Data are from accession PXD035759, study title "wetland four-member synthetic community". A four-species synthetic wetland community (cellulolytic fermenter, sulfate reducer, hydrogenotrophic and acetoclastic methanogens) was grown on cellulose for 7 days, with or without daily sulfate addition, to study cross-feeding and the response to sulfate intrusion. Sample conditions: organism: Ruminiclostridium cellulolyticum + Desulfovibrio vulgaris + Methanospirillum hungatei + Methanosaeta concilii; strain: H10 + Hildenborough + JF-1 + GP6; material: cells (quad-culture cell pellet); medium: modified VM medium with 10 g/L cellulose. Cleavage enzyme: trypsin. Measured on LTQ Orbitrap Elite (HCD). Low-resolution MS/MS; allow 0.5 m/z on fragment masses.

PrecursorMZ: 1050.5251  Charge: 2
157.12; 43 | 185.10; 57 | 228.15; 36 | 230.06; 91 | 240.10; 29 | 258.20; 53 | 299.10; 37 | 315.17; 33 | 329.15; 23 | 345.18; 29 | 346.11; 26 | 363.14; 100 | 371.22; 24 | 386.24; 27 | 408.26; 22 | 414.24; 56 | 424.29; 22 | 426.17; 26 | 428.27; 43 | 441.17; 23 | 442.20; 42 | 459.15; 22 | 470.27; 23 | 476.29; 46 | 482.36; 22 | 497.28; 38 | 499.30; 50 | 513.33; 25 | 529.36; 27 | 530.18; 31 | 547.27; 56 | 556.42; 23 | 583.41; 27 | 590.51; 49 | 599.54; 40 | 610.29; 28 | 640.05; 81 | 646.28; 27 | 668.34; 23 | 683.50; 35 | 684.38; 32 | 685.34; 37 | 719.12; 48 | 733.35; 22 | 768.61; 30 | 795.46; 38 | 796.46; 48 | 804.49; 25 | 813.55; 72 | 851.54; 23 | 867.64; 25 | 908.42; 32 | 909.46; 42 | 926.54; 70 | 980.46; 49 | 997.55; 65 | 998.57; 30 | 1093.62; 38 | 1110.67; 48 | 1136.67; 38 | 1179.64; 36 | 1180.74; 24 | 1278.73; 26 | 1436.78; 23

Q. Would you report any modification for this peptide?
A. No, none.

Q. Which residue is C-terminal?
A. Residue: aspartate (D).

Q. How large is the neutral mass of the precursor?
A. Take the m/z, subtract 1.00728, multiply what remains by 2, and you get 2099.036 Da.

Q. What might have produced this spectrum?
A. LANEAGEQIALSVASVALNDD
Probability: 0.99
Other possibilities: -

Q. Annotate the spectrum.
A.
- 363.14: y(3)
- 476.29: y(4)
- 547.27: y(5)
- 646.28: y(6)
- 733.35: y(7)
- 804.49: y(8)
- 185.10: b(2)
- 299.10: b(3)
- 428.27: b(4)
- 499.30: b(5)
- 556.42: b(6)
- 685.34: b(7)
- 813.55: b(8)
- 926.54: b(9)
- 997.55: b(10)
- 1110.67: b(11)
- 345.18: y(3)-H2O
- 459.15: y(4)-NH3
- 529.36: y(5)-H2O
- 482.36: b(5)-NH3
- 668.34: b(7)-NH3
- 795.46: b(8)-H2O
- 796.46: b(8)-NH3
- 908.42: b(9)-H2O
- 909.46: b(9)-NH3
- 1093.62: b(11)-NH3
- 1179.64: b(12)-H2O
- 1278.73: b(13)-H2O
- 1436.78: b(15)-H2O
- 157.12: a(2)
- 998.57: b(10) isotope
- 1180.74: b(12)-H2O isotope

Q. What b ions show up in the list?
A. b2, b3, b4, b5, b6, b7, b8, b9, b10 and b11.

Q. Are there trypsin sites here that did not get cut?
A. No site was missed.

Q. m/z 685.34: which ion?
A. The ion at m/z 685.34 is b(7), corresponding to the first 7 residues (LANEAGE), charge 1+.

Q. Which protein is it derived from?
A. SLH domain-containing protein (Ccel_3398, B8I1Q1, Ruminiclostridium cellulolyticum), residues 800 to 820.